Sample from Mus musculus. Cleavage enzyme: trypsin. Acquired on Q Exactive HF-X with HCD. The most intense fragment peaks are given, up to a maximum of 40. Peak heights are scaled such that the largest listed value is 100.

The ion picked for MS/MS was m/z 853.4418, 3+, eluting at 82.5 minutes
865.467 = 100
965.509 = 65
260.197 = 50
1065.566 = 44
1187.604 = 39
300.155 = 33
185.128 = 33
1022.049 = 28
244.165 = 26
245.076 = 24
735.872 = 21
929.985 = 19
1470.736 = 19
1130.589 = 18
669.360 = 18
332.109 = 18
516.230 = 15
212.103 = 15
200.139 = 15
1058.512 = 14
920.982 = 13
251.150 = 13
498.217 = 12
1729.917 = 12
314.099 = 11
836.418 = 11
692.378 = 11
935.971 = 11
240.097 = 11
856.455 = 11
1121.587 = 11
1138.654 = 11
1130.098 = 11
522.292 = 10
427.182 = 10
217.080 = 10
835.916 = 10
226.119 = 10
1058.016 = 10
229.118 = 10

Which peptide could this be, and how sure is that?
ALDESLAEPHLEDRTLVFFDLK
Posterior probability: 99%
Close rivals: none close

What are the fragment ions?
- 185.13: b2
- 217.08: ES internal
- 229.12: LD internal
- 245.08: DE internal
- 251.15: HL internal
- 260.20: y2
- 300.16: b3
- 314.10: DES-18 internal
- 332.11: DES internal
- 498.22: b5-18
- 516.23: b5
- 522.29: y4
- 669.36: y5
- 856.46: y14-18^2+
- 865.47: y14^2+
- 920.98: y15-18^2+
- 929.99: y15^2+
- 965.51: y16^2+
- 1022.05: y17^2+
- 1065.57: y18^2+
- 1138.65: y9
- 1187.60: y20^2+
- 1729.92: y14

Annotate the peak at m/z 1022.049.
What appears at m/z 1022.049 is y17^2+, namely the last 17 residues (LAEPHLEDRTLVFFDLK), charge 2+.